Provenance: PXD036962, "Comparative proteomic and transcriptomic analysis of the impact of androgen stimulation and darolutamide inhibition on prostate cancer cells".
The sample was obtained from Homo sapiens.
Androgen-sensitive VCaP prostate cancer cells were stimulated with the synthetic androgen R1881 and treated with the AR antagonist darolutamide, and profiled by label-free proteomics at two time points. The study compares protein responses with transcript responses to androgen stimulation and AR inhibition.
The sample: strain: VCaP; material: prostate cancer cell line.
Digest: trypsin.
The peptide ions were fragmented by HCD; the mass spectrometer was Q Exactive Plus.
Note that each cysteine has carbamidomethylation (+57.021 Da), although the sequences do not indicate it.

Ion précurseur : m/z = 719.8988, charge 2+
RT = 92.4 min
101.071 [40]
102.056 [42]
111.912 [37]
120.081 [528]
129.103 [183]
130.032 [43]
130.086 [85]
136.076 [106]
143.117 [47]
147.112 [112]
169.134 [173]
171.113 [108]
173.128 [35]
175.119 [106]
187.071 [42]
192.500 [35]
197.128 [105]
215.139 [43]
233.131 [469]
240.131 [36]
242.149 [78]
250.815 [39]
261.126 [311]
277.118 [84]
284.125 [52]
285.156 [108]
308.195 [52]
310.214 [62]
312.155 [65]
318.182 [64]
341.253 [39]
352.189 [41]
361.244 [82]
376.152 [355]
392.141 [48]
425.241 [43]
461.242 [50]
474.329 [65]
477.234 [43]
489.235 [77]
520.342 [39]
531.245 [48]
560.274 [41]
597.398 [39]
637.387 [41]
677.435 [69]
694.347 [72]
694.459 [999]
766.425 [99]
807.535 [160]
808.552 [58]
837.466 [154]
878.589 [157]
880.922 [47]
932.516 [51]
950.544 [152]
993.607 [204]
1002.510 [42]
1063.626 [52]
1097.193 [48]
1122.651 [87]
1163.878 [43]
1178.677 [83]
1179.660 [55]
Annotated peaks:
y1 147.112
y3 361.244
y4 474.329
y5 637.387
y6 766.425
y7 837.466
y8 950.544
y9 1063.626
y10 1178.677
b2 261.126
b3 376.152
b4 489.235
y1-H2O 129.103
y1-NH3 130.086
b2-CH4SO 197.128
b3-CH4SO 312.155
a2 233.131
a4 461.242
internal LAEY 477.234
immonium E 102.056
immonium Y 136.076
Candidate: M[+15.9949]LDILAEYLTIK (99%)
Modified residues: oxidation on M1; Elemental formula: C66H111N13O20S; Theoretical neutral mass: 1437.7789 Da; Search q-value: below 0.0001; From protein: Chromodomain-helicase-DNA-binding protein 2 (CHD2, O14647); Position in protein: 819-830; Neutral mass: 1437.783 Da
Further peaks fit a co-eluting peptide: GLFEDALPPIVLR, 2+, precursor 720.42. Ions: b2 171.113, y1 175.119, b3 318.182, y6 694.459, y7 807.535, y9 993.607, y10 1122.651